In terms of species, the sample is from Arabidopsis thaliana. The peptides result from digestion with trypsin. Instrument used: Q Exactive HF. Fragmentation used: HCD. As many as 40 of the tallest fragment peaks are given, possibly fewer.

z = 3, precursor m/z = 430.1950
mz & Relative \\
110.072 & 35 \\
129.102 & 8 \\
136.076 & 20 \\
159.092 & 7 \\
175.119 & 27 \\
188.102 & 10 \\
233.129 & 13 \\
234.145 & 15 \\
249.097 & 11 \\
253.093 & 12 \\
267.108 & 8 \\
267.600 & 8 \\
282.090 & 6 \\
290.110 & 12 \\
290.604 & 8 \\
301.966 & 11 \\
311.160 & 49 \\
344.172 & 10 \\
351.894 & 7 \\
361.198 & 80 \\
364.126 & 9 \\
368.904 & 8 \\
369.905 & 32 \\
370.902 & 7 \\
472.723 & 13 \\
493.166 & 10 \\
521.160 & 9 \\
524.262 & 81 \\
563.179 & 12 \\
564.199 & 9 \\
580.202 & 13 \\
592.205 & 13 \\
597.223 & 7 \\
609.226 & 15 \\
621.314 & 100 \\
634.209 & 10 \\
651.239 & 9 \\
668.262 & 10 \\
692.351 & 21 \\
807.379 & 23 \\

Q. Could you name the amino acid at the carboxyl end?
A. Arginine, written R.

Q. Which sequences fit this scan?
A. NTEHDAPYWR (confidence 0.99)

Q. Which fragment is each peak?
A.
110.072	immonium H
136.076	immonium Y
159.092	immonium W
175.119	y1+
188.102	a2+
249.097	int. EH-H2O
253.093	int. HD
267.108	int. EH
290.110	b5-H2O++
290.604	b5-NH3++
311.160	y4++
344.172	y2-NH3+
361.198	y2+
472.723	y7++
524.262	y3+
580.202	b5-NH3+
597.223	b5+
621.314	y4+
651.239	b6-NH3+
668.262	b6+
692.351	y5+
807.379	y6+

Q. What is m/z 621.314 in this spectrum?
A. That peak, m/z 621.314, is y4+: the last 4 residues (PYWR), charge 1+.